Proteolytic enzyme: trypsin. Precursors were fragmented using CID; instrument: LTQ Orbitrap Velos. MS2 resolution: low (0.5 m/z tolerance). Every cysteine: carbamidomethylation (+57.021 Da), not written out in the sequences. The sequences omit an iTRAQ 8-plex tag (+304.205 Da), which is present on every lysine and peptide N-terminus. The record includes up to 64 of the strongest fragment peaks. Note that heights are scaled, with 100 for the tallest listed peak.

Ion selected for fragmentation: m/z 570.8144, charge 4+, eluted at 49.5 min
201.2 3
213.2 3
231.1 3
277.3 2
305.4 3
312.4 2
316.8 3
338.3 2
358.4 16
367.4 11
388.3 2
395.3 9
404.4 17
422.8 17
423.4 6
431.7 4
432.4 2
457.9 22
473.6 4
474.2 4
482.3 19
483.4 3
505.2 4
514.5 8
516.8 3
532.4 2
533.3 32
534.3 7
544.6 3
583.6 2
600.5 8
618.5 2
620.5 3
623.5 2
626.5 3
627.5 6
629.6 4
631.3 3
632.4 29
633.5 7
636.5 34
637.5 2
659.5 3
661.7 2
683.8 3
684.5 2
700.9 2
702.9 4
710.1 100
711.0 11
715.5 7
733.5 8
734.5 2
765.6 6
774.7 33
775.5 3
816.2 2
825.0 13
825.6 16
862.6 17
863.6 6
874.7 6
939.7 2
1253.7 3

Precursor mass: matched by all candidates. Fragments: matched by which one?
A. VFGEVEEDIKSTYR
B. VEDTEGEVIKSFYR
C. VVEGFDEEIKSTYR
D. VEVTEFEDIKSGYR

VEVTEFEDIKSGYR, option D.

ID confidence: firm
Peak assignments:
- 338.3: y2
- 367.4: b4^2
- 395.3: y3
- 404.4: b1
- 457.9: y5^2
- 482.3: y4
- 483.4: y4 13C
- 514.5: y6^2
- 533.3: b2
- 534.3: b2 13C
- 632.4: b3
- 633.5: b3 13C
- 636.5: y8^2
- 710.1: y9^2
- 715.5: b4-H2O
- 733.5: b4
- 734.5: b4 13C
- 774.7: y10^2
- 825.0: y11^2
- 862.6: b5
- 863.6: b5 13C
- 874.7: y12^2
- 1253.7: b8